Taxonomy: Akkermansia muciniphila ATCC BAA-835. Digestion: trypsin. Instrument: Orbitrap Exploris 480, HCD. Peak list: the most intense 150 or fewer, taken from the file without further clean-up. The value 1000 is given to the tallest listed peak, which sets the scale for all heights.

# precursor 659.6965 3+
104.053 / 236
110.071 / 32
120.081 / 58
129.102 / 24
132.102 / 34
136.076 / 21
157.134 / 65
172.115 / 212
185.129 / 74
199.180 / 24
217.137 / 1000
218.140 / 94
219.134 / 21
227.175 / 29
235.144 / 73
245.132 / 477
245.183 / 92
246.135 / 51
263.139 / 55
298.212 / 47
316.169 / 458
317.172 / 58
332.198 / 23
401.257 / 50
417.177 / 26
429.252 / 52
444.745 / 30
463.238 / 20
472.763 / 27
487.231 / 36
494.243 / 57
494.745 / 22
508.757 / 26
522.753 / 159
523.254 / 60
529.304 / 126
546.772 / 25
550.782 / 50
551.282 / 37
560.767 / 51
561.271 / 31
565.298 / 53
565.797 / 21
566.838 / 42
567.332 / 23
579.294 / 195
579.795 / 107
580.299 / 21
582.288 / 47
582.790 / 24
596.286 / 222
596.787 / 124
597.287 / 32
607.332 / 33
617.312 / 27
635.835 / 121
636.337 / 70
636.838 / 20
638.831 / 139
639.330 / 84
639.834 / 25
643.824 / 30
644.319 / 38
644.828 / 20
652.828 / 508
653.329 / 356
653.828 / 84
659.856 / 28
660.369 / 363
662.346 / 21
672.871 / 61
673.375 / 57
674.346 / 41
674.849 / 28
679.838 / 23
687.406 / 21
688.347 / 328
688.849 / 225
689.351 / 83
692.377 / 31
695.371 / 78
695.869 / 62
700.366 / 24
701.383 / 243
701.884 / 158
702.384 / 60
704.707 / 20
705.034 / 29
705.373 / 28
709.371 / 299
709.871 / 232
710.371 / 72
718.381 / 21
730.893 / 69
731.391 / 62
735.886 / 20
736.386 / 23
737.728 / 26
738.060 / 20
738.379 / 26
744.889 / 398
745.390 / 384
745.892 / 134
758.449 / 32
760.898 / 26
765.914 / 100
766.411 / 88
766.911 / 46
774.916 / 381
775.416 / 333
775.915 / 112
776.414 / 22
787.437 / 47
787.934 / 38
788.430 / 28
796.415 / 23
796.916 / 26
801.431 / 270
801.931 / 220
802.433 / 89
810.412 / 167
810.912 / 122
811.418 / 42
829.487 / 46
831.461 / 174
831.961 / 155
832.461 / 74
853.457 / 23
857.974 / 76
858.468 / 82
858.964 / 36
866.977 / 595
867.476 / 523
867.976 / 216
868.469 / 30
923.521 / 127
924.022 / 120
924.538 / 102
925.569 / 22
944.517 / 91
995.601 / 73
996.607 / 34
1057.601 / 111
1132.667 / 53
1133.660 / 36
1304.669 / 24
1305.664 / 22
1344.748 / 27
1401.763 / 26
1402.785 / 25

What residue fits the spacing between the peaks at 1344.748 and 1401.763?
Gap 57.015: glycine (G), residue mass 57.021.

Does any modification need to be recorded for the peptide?
No, none to report.

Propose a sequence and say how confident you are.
{"MLALFGPDHATRTHAIIL": 0.99}

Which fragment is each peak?
- y1, 132.102
- y2, 245.183
- y9, 995.601
- y10, 1132.667
- y10^2, 566.838
- y12, 1344.748
- y12^2, 672.871
- y13, 1401.763
- y13^2, 701.383
- y14^2, 774.916
- y15^2, 831.461
- y16^2, 866.977
- y17^2, 923.521
- b2, 245.132
- b3, 316.169
- b4, 429.252
- b15^2, 810.412
- y2-H2O, 227.175
- y13-H2O^2, 692.377
- y14-H2O^2, 765.914
- y16-H2O^2, 857.974
- a2, 217.137
- a4, 401.257
- LA-CO internal, 157.134
- LA internal, 185.129
- LAL internal, 298.212
- ALF internal, 332.198
- FGPD internal, 417.177
- M immonium, 104.053
- H immonium, 110.071
- F immonium, 120.081
- a2 iso1, 218.140
- b2 iso1, 246.135
- b3 iso1, 317.172
- y12^2 iso1, 673.375
- y13^2 iso1, 701.884
- y13^2 iso2, 702.384
- y14-H2O^2 iso1, 766.411
- y14-H2O^2 iso2, 766.911
- y14^2 iso1, 775.416
- y14^2 iso2, 775.915
- y14^2 iso3, 776.414
- b15^2 iso1, 810.912
- b15^2 iso2, 811.418
- y15^2 iso1, 831.961
- y15^2 iso2, 832.461
- y16-H2O^2 iso1, 858.468
- y16-H2O^2 iso2, 858.964
- y16^2 iso1, 867.476
- y16^2 iso2, 867.976
- y17^2 iso1, 924.022
- y9 iso1, 996.607

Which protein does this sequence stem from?
Laccase domain-containing protein (Amuc_1498, B2UL47), residues 212 to 229.

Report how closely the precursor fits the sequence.
That is an error of +0.5 ppm, since the calculated m/z is 659.6961.

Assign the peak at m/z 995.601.
The peak at m/z 995.601 belongs to y9, i.e. the last 9 residues (ATRTHAIIL), charge 1+.